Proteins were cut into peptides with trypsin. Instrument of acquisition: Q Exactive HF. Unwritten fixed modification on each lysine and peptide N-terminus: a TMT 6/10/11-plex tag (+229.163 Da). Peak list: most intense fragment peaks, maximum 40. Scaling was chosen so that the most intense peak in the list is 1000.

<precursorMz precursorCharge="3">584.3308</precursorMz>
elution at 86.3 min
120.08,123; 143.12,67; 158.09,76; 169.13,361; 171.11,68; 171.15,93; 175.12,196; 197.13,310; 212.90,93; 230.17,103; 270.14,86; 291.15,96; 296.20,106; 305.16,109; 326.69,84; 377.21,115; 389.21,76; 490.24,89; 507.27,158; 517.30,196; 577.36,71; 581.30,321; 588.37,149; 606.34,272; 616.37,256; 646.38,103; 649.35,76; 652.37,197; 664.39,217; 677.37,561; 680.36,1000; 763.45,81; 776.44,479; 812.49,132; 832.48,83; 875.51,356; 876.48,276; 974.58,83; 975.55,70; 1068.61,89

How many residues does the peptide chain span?
14 residues long.

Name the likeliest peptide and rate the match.
M[Oxidation]FGVPVVVAVNAFR (99%)

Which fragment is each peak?
120.08 [imm(F)], 143.12 [VA-CO internal], 158.09 [y_1-NH3], 169.13 [VP-CO internal], 171.11 [VA internal], 175.12 [y_1], 197.13 [VP internal], 230.17 [cleaved tag], 296.20 [VPV internal], 305.16 [y_2-NH3], 377.21 [b_1], 490.24 [y_4-NH3], 507.27 [y_4], 517.30 [b_3-CH4SO], 581.30 [b_3], 606.34 [y_5], 616.37 [b_4-CH4SO], 652.37 [a_4], 677.37 [y_6], 680.36 [b_4], 776.44 [y_7], 812.49 [b_6-CH4SO], 875.51 [y_8], 876.48 [b_6], 974.58 [y_9], 975.55 [b_7]

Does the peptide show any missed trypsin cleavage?
None present.

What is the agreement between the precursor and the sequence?
Calculated m/z 584.3340 implies an error of -5.5 ppm.